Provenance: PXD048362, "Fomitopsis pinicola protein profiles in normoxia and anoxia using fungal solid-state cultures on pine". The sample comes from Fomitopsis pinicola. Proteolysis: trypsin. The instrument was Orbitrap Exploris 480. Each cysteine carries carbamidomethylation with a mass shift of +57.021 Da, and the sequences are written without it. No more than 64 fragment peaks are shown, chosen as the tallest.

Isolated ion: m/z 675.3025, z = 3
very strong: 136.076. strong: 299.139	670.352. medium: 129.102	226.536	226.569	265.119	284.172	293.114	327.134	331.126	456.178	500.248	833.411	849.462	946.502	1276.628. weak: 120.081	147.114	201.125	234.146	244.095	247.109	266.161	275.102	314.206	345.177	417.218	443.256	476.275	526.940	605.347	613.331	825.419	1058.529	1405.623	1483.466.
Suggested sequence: YYEYESDQLYGLSEHK
Probability: 0.99
Mods: none
Share of listed intensity explained: 75%
Bond coverage: 10 of 15
Protein match: Coronin (FOMPIDRAFT_1026006, S8DUH9)
Precursor neutral mass: 2022.886 Da
Stretches of unproven order: Y4-E5, S6-Q8, S13-E14
Assignments: y1-H2O at 129.102, immonium Y at 136.076, y1 at 147.114, int LS at 201.125, int DQ at 244.095, int YE-CO at 265.119, y2-H2O at 266.161, int YE-H2O at 275.102, y2 at 284.172, int YE at 293.114, a2 at 299.139, b2 at 327.134, int SDQ at 331.126, y7^2+ at 417.218, b3 at 456.178, y4 at 500.248, y5 at 613.331, y6 at 670.352, y7 at 833.411, y8 at 946.502, y11 at 1276.628